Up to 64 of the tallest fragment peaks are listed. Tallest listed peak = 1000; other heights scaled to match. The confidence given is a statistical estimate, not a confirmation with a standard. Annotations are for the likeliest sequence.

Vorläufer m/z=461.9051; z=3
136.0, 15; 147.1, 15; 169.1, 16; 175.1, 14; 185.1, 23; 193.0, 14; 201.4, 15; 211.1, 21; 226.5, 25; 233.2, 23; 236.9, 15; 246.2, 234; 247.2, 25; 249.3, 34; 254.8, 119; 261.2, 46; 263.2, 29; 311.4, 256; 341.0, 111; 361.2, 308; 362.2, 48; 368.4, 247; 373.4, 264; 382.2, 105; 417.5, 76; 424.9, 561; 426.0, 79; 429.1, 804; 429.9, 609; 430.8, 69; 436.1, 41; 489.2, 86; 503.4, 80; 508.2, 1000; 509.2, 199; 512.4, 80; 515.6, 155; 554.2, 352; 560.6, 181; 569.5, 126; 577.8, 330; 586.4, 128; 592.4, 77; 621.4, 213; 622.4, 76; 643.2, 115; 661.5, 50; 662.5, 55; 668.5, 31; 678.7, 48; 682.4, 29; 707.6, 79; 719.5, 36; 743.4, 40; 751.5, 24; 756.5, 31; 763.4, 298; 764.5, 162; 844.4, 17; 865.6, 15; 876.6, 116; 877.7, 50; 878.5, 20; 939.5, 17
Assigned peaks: y2 +AR 246.2; y3 +D 361.2; y4 +F 508.2; y4++ 254.8; y5 +L 621.4; y5++ 311.4; y10++ 592.4; b7 763.4; b7++ 382.2; b8 +L 876.6; b9++ +F 512.4; b7-H2O++ 373.4; b9-H2O++ 503.4; y3 iso1 362.2; y4 iso1 509.2; y5 iso1 622.4; b7 iso1 764.5; b8 iso1 877.7
Call: TVRGEGYLFDAR
Conf.: secure
PTMs: none
Theoretical neutral mass: 1382.6943 Da
Backbone bonds with an ion: 5 of 11
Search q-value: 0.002
Stretches of unproven order: T1-V2, R3-Y7, A11-R12

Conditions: The digestion used trypsin. Source instrument: LTQ Orbitrap Velos. Fragment m/z values are accurate only to about 0.5.